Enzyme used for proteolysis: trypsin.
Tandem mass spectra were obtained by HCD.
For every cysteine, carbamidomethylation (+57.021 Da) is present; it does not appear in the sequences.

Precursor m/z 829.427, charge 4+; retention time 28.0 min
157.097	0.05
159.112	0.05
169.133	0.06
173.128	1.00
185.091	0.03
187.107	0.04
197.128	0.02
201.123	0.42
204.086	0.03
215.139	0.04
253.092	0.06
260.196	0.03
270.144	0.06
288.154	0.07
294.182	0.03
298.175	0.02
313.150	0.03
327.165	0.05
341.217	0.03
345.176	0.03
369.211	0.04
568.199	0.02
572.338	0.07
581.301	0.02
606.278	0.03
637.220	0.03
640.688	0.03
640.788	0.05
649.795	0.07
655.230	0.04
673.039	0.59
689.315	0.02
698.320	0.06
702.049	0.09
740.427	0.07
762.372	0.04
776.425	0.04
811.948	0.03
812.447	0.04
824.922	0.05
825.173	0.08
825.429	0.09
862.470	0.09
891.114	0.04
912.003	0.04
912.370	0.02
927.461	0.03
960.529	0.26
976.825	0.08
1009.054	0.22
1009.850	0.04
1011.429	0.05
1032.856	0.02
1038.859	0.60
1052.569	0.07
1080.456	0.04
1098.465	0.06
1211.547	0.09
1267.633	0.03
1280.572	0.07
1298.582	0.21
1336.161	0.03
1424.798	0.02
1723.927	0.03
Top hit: TVSVSAVHDEGESPPVTAQETTRPVPAPTNLK, 0.90
Elemental formula: C142H232N40O51
Cleavages seen: 15 of 31
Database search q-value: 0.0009
Residues whose order the peaks leave open: T1-V2, S5-V7, D9-E12, Q19-V25, P26-A27, P28-N30, L31-K32
Annotated peaks:
  173.128 a2
  1038.859 y30+++
  673.039 y19+++
  201.123 b2
  960.529 y18++
  1009.054 y19++
  1298.582 b13
  862.470 y16++
  825.429 precursor-NH3++++ iso1
  702.049 y20+++
  1211.547 b12
  976.825 y28+++
  825.173 precursor-NH3++++
  740.427 y7
  1052.569 y20++
  1280.572 b13-H2O
  288.154 b3
  649.795 b13++
  572.338 y5
  270.144 b3-H2O
  253.092 int(HD)
  169.133 int(PV-CO)
  698.320 b14++
  159.112 int(VS-CO)
  824.922 precursor-H2O++++
  157.097 int(SP-CO)
  640.788 b13-H2O++
  187.107 int(VS)
  776.425 y14++
  812.447 y15++ iso1
  891.114 y25+++
  1009.850 y29+++
  912.003 y17++
  369.211 b4-H2O
  1267.633 y24++
  1336.161 y25++
  640.688 y18+++
  811.948 y15++
  313.150 int(PTN)
  294.182 int(PPV)
  606.278 b12++
  185.091 int(SP)
  1723.927 y16
  345.176 int(SVSA)
  260.196 y2
  298.175 int(PVT)
  197.128 int(PV)
  689.315 b14-H2O++